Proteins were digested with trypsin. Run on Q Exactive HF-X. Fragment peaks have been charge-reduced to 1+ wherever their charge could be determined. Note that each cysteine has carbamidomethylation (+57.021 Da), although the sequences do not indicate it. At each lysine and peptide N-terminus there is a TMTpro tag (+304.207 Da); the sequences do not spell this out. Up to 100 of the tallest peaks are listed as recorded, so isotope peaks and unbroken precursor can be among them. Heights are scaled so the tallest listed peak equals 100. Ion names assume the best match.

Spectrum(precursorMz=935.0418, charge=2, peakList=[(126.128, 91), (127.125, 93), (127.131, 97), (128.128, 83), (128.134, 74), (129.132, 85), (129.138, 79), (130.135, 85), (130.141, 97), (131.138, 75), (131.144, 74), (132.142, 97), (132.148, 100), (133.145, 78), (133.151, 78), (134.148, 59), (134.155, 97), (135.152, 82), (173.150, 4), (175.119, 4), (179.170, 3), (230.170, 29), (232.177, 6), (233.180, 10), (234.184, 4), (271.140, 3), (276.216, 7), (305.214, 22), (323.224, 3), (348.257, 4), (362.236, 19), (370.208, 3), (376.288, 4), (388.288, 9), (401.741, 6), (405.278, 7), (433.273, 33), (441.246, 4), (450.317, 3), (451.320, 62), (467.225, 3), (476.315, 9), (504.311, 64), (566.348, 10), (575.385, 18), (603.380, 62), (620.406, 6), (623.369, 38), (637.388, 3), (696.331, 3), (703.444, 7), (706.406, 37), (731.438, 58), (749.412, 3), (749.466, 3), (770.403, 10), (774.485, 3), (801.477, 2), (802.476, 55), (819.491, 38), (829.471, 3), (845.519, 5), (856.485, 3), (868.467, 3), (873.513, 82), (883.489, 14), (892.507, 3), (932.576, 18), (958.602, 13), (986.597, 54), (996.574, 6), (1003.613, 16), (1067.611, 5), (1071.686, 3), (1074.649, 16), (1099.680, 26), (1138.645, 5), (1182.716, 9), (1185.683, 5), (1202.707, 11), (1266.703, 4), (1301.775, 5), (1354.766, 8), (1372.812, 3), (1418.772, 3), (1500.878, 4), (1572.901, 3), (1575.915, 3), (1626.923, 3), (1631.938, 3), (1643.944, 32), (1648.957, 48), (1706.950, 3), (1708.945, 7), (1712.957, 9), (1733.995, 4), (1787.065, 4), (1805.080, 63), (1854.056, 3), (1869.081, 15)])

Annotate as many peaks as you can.
126.128 -> reporter ion, 127.125 -> reporter ion, 127.131 -> reporter ion, 128.128 -> reporter ion, 128.134 -> reporter ion, 129.132 -> reporter ion, 129.138 -> reporter ion, 130.135 -> reporter ion, 130.141 -> reporter ion, 131.138 -> reporter ion, 131.144 -> reporter ion, 132.142 -> reporter ion, 132.148 -> reporter ion, 133.145 -> reporter ion, 133.151 -> reporter ion, 134.148 -> reporter ion, 134.155 -> reporter ion, 135.152 -> reporter ion, 271.140 -> int QAA, 305.214 -> tag ion, 362.236 -> b1, 370.208 -> int AAVQ, 405.278 -> a2, 433.273 -> b2, 451.320 -> y1, 476.315 -> a3, 504.311 -> b3, 566.348 -> y2, 575.385 -> a4, 603.380 -> b4, 623.369 -> y3, 703.444 -> a5, 706.406 -> y4-CH4SO, 731.438 -> b5, 770.403 -> y4, 774.485 -> a6, 802.476 -> b6, 819.491 -> y5-CH4SO, 845.519 -> a7, 856.485 -> b7-NH3, 873.513 -> b7, 883.489 -> y5, 932.576 -> y6-CH4SO, 958.602 -> a8, 986.597 -> b8, 996.574 -> y6, 1003.613 -> y7-CH4SO, 1067.611 -> y7, 1071.686 -> a9, 1074.649 -> y8-CH4SO, 1099.680 -> b9, 1138.645 -> y8, 1182.716 -> b10-CH4SO, 1202.707 -> y9-CH4SO, 1266.703 -> y9, 1301.775 -> y10-CH4SO, 1354.766 -> b12-CH4SO, 1372.812 -> y11-CH4SO, 1418.772 -> b12, 1869.081 -> precursor

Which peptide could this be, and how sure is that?
  GAAVQAAILM[+15.9949]GDK (confidence 99%)

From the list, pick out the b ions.
b1, b2, b3, b4, b5, b6, b7, b8, b9 and b12.